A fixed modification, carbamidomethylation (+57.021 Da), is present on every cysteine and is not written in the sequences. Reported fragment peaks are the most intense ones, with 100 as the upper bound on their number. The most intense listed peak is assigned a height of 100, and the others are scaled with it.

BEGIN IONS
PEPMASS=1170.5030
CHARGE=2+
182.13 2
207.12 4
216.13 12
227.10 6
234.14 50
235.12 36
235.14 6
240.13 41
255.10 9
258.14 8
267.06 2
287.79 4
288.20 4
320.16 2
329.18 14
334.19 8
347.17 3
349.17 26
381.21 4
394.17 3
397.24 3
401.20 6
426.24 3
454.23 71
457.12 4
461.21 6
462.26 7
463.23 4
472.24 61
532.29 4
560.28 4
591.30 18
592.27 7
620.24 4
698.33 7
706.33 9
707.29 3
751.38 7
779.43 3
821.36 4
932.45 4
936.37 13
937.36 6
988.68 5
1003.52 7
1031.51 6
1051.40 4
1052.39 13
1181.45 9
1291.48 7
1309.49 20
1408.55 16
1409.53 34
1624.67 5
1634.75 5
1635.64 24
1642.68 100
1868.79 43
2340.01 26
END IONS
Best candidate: [Acetyl]-TEKAPEPHVEEDDDDELDSK (99%)
Modified residues: acetylation on the N-terminus
Explained intensity: 81%
Backbone bonds with an ion: 13 of 19
Stretches of unproven order: T1-K3, P5-E6, P7-H8, S19-K20
Labelled peaks: int PH-28 at 207.12; y2-18 at 216.13; int PE at 227.10; y2 at 234.14; int PH at 235.12; int EK-18 at 240.13; b2-18 at 255.10; int EK at 258.14; int EKA at 329.18; int PHV at 334.19; y3 at 349.17; b3 at 401.20; b4-18 at 454.23; int PEPH at 461.21; y4 at 462.26; int EPHV at 463.23; b4 at 472.24; int PEPHV at 560.28; y5 at 591.30; int PHVEE at 592.27; b6 at 698.33; y6 at 706.33; y7 at 821.36; b8 at 932.45; y8 at 936.37; a9 at 1003.52; b9 at 1031.51; y9 at 1051.40; y11-18 at 1291.48; y11 at 1309.49; y12 at 1408.55; y14-18 at 1624.67; y14 at 1642.68; y16 at 1868.79; p at 2340.01

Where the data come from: The sample derives from Homo sapiens. Sample details: strain: SupT1; material: Flag immunoprecipitate from cell lysate. Cleaved with trypsin. For these measurements the instrument was Q Exactive. Note that fragments of known charge are reported as if singly charged.